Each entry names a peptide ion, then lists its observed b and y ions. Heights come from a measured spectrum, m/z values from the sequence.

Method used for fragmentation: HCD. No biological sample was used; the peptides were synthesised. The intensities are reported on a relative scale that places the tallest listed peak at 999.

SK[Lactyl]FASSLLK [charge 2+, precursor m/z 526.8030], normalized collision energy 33
147.113 [999][y1]  260.197 [546][y2]  288.155 [117][b2]  297.150 [19][b5++]
373.281 [163][y3]  460.313 [169][y4]  506.261 [86][b4]  547.345 [358][y5]
593.293 [53][b5]  680.325 [294][b6]  793.409 [663][b7]  906.493 [238][b8]

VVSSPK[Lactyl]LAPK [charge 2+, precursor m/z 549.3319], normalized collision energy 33
147.113 [51][y1]  199.144 [337][b2]  244.166 [142][y2]  286.176 [47][b3]
315.203 [125][y3]  363.231 [164][y6++]  406.747 [29][y7++]  428.287 [66][y4]
628.403 [18][y5]  725.456 [344][y6]  812.488 [153][y7]  899.520 [999][y8]
998.588 [82][y9]

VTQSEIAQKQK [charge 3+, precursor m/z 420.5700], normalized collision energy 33
138.089 [100][y2++]  147.113 [220][y1]  201.123 [270][b2]  275.171 [270][y2]
301.685 [100][y5++]  358.227 [190][y6++]  403.266 [470][y3]  416.214 [10][b4]
422.748 [40][y7++]  466.264 [270][y8++]  530.293 [90][y9++]  531.325 [320][y4]
545.257 [30][b5]  580.817 [200][y10++]  602.362 [999][y5]  715.446 [420][y6]
844.489 [220][y7]  931.521 [739][y8]

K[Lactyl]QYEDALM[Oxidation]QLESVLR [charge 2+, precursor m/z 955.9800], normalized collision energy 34
175.119 [412][y1]  329.182 [127][b2]  492.245 [149][b3]  496.266 [76][y8++]
603.346 [183][y5]  654.811 [96][b10++]  719.332 [143][b11++]  1067.471 [999][b8]
1195.530 [235][b9]  1308.614 [537][b10]  1437.657 [273][b11]  1623.757 [156][b13]
1736.841 [454][b14]

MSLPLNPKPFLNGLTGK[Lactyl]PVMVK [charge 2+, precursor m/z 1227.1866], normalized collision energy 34
147.113 [320][y1]  377.222 [151][y3]  542.301 [151][b5]  573.343 [607][y5]
830.480 [211][y7]  931.528 [216][y8]  1101.634 [290][y10]  1215.677 [284][y11]
1572.882 [999][y14]

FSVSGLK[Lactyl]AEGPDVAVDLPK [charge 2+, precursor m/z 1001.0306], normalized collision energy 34
147.113 [236][y1]  235.108 [233][b2]  244.166 [999][y2]  334.176 [89][b3]
357.250 [219][y3]  421.208 [68][b4]  472.277 [300][y4]  571.345 [188][y5]
573.295 [81][b11++]  591.314 [56][b6]  642.382 [281][y6]  741.451 [212][y7]
953.530 [285][y9]  1010.552 [776][y10]  1139.594 [375][y11]  1210.631 [761][y12]
1410.747 [426][y13]  1430.716 [95][b14]  1523.832 [71][y14]  1580.853 [83][y15]
1667.885 [89][y16]

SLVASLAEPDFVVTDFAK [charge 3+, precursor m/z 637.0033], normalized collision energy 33
147.113 [436][y1]  183.113 [44][y3++]  201.123 [676][b2]  218.150 [140][y2]
300.192 [210][b3]  365.218 [289][y3]  371.229 [132][b4]  458.261 [51][b5]
480.245 [170][y4]  569.793 [136][y10++]  571.345 [44][b6]  581.293 [533][y5]
642.382 [80][b7]  680.361 [999][y6]  771.425 [57][b8]  779.430 [338][y7]
926.498 [254][y8]  1041.525 [186][y9]  1138.578 [484][y10]  1267.620 [47][y11]
1338.658 [75][y12]

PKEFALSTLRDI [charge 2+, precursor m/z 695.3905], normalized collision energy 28
226.155 [705][b2]  355.198 [470][b3]  403.230 [59][y3]  502.266 [176][b4]
516.314 [59][y4]  572.330 [176][b10++]  573.303 [235][b5]  617.362 [176][y5]
629.843 [235][b11++]  646.864 [588][y11++]  686.387 [529][b6]  704.394 [588][y6]
773.419 [59][b7]  817.478 [529][y7]  888.515 [411][y8]  1035.583 [588][y9]
1164.626 [999][y10]